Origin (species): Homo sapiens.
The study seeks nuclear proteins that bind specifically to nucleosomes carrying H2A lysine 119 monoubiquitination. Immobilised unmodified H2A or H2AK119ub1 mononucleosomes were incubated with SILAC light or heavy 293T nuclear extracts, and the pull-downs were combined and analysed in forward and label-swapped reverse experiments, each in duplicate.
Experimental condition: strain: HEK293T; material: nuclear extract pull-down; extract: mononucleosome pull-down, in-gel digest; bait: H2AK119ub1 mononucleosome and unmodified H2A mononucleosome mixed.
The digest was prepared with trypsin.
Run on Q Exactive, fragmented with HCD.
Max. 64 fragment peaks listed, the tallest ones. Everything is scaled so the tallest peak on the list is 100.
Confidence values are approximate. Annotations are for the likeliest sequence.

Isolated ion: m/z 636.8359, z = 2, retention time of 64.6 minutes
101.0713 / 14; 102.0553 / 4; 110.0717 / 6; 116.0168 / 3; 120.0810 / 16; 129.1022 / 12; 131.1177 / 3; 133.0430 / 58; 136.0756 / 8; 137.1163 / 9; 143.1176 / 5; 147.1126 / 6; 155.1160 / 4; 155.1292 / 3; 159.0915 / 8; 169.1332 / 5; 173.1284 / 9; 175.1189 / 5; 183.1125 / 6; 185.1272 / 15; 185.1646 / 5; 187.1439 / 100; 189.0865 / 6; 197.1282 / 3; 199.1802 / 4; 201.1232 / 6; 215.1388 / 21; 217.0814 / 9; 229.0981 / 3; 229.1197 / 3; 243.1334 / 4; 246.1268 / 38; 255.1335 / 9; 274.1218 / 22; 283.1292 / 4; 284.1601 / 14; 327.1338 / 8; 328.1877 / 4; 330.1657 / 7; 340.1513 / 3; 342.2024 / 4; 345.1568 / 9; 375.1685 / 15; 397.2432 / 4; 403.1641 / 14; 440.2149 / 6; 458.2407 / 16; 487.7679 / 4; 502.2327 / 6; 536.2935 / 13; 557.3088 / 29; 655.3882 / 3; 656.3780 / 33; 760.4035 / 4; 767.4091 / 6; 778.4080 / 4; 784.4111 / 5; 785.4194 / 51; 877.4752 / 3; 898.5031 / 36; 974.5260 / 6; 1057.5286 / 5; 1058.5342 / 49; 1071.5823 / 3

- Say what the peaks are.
  * 102.06 = E immonium
* 133.04 = C(cam) immonium
* 185.13 = y1
* 187.14 = a2
* 197.13 = b2-H2O
* 201.12 = int(EV-CO)
* 215.14 = b2
* 229.12 = int(EV)
* 243.13 = int(LE)
* 246.13 = int(LC[Carbamidomethyl]-CO)
* 274.12 = int(LC[Carbamidomethyl])
* 328.19 = int(EVV)
* 342.20 = int(LEV)
* 345.16 = y2
* 375.17 = b3
* 403.16 = int(C[Carbamidomethyl]LE)
* 458.24 = y3
* 502.23 = int(C[Carbamidomethyl]LEV)
* 557.31 = y4
* 656.38 = y5
* 767.41 = y6-H2O
* 785.42 = y6
* 898.50 = y7
* 1058.53 = y8

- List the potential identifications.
  1. TLC[Carbamidomethyl]LEVVLC[Carbamidomethyl]R[Label:13C(6)15N(4)] (99%)

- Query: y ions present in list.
  y1, y2, y3, y4, y5, y6, y7 and y8.

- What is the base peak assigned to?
  m/z 187.1439 is identified as a2, representing the first 2 residues (TL), charge 1+, minus CO.

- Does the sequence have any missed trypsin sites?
  No site was missed.

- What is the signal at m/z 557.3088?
  Peak at m/z 557.3088, assigned y4: the last 4 residues (VLCR), charge 1+.